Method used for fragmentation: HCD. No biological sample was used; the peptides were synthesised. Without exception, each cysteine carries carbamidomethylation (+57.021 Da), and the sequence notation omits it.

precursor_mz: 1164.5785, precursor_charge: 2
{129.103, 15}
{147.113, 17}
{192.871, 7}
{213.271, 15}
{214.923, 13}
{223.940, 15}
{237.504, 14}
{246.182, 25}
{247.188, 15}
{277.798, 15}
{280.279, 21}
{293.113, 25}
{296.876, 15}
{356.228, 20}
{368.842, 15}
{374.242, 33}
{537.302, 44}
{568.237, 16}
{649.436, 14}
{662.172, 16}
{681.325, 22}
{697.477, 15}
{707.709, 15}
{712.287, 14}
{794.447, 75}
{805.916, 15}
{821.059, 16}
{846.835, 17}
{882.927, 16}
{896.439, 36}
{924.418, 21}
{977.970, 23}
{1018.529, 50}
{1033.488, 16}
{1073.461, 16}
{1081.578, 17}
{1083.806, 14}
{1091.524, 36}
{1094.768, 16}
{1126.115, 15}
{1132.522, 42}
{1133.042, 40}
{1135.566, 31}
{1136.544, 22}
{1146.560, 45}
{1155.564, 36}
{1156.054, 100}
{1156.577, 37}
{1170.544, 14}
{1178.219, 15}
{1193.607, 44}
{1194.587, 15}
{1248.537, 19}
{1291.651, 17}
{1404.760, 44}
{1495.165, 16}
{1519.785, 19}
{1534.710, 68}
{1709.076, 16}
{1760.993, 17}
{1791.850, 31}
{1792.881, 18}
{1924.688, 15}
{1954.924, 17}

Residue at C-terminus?
Residue: lysine (K).

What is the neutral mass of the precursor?
From (m/z − 1.00728) × 2 we get 2327.142 Da.

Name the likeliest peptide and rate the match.
YEFQIQDLRPEDSGIYQVK
Confidence in the match: very strong, 99%

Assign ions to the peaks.
147.113 = y_1; 246.182 = y_2; 374.242 = y_3; 537.302 = y_4; 794.447 = y_7; 1135.566 = y_10; 1291.651 = y_11; 1404.760 = y_12; 1519.785 = y_13; 1018.529 = y_17++; 293.113 = b_2; 568.237 = b_4; 681.325 = b_5; 924.418 = b_7; 1193.607 = b_9; 1534.710 = b_12; 1791.850 = b_15; 896.439 = b_15++; 1954.924 = b_16; 977.970 = b_16++; 1091.524 = b_18++; 129.103 = y_1-H2O; 356.228 = y_3-H2O; 1033.488 = b_17-NH3++; 1155.564 = precursor-H2O++; 1156.054 = precursor-NH3++

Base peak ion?
The peak at m/z 1156.054 comes from precursor-NH3++, that is, the whole peptide after loss of ammonia.

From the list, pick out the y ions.
y1, y2, y3, y4, y7, y10, y11, y12, y13 and y17.

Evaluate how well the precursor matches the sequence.
The expected m/z is 1164.5790, making the error -0.4 ppm.